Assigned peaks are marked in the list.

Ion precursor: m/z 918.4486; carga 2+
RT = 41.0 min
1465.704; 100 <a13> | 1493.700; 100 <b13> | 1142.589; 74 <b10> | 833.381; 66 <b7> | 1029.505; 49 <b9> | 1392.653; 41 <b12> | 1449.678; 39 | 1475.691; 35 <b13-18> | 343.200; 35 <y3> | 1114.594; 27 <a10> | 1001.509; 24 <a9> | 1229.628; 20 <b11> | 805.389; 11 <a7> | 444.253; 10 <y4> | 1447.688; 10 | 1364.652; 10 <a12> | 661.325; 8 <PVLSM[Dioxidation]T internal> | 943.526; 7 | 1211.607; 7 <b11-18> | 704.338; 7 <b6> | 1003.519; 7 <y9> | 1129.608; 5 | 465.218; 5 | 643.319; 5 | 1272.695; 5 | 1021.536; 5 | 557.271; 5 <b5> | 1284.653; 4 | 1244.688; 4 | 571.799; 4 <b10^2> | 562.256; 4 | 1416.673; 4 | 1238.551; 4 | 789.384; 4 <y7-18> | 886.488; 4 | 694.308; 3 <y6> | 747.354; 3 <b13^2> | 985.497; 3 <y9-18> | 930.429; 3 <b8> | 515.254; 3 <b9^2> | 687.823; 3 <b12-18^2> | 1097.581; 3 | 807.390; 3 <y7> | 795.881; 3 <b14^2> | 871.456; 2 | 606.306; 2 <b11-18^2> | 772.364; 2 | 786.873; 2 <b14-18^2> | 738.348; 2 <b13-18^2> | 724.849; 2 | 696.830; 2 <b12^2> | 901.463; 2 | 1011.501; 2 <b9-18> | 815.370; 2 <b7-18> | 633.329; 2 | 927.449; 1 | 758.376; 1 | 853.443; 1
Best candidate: GIDRDFEPVLSM[Dioxidation]TPLN (0.90)
Calculated monoisotopic mass: 1834.8771 Da; Intensity explained: 85%; Bonds covered: 10 of 15; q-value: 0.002; Residues the ladder does not order: G1-D5, L15-N16

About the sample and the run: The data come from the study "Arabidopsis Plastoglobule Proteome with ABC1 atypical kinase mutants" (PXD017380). In terms of species, the sample is from Arabidopsis thaliana. The study asks how loss of ABC1 atypical kinases changes the protein composition of chloroplast plastoglobules and thylakoids in Arabidopsis. Wild type and null mutants abc1k1, abc1k3 and abc1k6 were grown on soil, and plastoglobule and thylakoid proteins were separated on two gels (biological replicates). Each lane was cut into gel slices and analysed by label-free LC-MS/MS. Sample conditions: strain: Col-0; time: 2.5 weeks growth; medium: soil, 16 hour photoperiod. Digestion of the proteins employed trypsin. These spectra were measured on Q Exactive.